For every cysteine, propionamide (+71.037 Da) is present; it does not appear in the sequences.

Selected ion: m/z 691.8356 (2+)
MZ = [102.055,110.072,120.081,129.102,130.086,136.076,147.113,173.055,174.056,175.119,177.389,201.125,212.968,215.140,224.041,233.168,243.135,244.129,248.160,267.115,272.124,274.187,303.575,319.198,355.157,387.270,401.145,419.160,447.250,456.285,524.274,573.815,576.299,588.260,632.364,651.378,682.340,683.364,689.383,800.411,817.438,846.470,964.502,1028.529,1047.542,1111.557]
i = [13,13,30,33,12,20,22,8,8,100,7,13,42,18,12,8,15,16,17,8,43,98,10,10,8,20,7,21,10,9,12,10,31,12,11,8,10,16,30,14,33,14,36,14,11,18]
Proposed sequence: DGVM(+15.99)FQIEQATK (very high)
Modified residues: oxidation on M4 | Chemical formula: C59H95N15O21S | Error: +1.4 ppm | Explained intensity: 41% | Bond coverage: 9 of 11 | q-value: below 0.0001 | Protein's organism: Bos taurus | Residues whose order the peaks leave open: D1-G2, E8-Q9
Peak annotations:
| m/z | ion |
|---|---|
| 147.113 | y1 +K |
| 248.160 | y2 +T |
| 319.198 | y3 +A |
| 576.299 | y5 +EQ |
| 689.383 | y6 +I |
| 817.438 | y7 +Q |
| 964.502 | y8 +F |
| 173.055 | b2 +DG |
| 272.124 | b3 +V |
| 419.160 | b4 +M(+15.99) |
| 129.102 | y1-H2O |
| 130.086 | y1-NH3 |
| 800.411 | y7-NH3 |
| 1047.542 | y9-CH4SO |
| 401.145 | b4-H2O |
| 244.129 | a3 |
| 102.055 | imm(E) |
| 120.081 | imm(F) |

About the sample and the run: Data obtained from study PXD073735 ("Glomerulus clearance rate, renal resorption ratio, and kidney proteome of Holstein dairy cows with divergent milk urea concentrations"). Sample origin: Bos taurus. Conditions of this sample: strain: German Holstein; material: kidney cortex and medulla; medium: total mixed ration, 15% crude protein. Protein digestion was performed with trypsin. Recorded on Q Exactive HF.